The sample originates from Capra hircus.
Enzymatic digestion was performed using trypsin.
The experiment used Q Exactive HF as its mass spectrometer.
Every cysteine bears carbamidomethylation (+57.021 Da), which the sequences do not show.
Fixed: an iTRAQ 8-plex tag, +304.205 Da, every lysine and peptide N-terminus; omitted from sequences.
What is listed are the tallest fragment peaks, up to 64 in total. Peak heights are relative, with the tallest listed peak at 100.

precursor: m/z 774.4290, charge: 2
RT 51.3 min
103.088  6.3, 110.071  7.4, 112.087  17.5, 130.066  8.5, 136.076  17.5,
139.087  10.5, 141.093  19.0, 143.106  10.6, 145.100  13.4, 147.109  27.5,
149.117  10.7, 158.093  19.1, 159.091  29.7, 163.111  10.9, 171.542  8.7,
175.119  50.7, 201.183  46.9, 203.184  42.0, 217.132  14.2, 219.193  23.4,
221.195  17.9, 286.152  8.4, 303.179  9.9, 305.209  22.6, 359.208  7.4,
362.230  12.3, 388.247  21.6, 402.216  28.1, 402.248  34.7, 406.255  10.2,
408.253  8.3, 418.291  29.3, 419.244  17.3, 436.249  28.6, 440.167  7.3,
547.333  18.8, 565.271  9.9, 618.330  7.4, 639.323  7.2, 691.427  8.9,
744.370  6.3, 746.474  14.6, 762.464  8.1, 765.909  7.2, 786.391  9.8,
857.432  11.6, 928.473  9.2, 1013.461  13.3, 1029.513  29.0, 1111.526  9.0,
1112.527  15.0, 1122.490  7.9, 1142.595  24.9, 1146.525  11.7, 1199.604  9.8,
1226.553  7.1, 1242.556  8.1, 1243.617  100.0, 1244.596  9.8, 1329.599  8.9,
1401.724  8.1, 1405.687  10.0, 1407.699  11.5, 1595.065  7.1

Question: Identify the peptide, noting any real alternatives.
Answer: TITAAFGYPFR
Certainty: 99%

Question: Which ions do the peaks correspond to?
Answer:
m/z 112.087: imm R-NH3
m/z 136.076: imm Y
m/z 158.093: y1-NH3+
m/z 175.119: y1+
m/z 305.209: whole tag
m/z 402.216: y3-NH3+
m/z 406.255: b1+
m/z 565.271: y4-NH3+
m/z 639.323: y5+
m/z 691.427: b4+
m/z 762.464: b5+
m/z 765.909: parent-NH3++
m/z 786.391: y6+
m/z 857.432: y7+
m/z 928.473: y8+
m/z 1029.513: y9+
m/z 1142.595: y10+

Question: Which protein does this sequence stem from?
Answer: Synaptophysin like 1 (SYPL1, A0A452DTB9), residues 72 to 82.

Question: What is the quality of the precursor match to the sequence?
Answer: -1.0 ppm, based on a calculated m/z of 774.4298.

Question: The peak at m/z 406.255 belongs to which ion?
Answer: The signal at m/z 406.255 corresponds to b1+, namely the first residue (T), charge 1+.